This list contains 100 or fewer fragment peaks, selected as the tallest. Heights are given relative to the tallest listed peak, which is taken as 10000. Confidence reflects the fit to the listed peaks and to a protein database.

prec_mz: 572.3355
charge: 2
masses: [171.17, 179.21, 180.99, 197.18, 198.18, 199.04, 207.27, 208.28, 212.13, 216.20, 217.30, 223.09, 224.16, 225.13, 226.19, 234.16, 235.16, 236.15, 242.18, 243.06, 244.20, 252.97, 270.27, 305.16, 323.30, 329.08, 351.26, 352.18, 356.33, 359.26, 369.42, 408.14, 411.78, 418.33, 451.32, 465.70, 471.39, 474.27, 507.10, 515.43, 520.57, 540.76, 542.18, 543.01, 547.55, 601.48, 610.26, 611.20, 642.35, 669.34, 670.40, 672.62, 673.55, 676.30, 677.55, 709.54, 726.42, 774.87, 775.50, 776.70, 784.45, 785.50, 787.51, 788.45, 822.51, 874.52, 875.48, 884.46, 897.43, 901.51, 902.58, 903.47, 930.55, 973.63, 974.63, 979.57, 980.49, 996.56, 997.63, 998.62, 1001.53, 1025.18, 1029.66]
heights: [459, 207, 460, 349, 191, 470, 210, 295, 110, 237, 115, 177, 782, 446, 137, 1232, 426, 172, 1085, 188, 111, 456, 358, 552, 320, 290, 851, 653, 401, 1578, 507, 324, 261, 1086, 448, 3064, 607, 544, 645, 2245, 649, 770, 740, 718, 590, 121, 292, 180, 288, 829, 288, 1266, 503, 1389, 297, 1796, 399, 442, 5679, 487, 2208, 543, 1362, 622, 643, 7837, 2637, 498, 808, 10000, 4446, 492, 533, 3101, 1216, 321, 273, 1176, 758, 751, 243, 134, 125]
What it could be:
#1 (ac)-KVVVEEIASK (90%)
PTMs: acetylation on the N-terminus; Calculated mass: 1142.6547 Da; Bond coverage: 8 of 9; Protein match: Large ribosomal subunit protein uL10 (rplJ, P42923); Location: 9-18; Neutral mass: 1142.656 Da; Residues the ladder does not order: none
Marked peaks:
ion	m/z
y2	234.16
y3	305.16
y4	418.33
y6	676.30
y7	775.50
y8	874.52
y9	973.63
b1	171.17
b2	270.27
b3	369.42
b6	726.42
b9	997.63
y2-H2O	216.20
b3-H2O	351.26
b4-NH3	451.32
b7-NH3	822.51
b9-H2O	979.57
a2	242.18
y7 isotope	776.70
y8 isotope	875.48
y9 isotope	974.63

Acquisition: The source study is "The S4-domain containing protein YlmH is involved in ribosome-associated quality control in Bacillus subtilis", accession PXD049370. The origin of the sample is Bacillus subtilis subsp. subtilis str. 168. Sample conditions: strain: 168; material: cells; medium: LB; extract: anti-FLAG affinity pull-down, in-gel tryptic digest. The digestion used trypsin. MS used: Q Exactive Plus. Fragment m/z values are accurate only to about 0.5.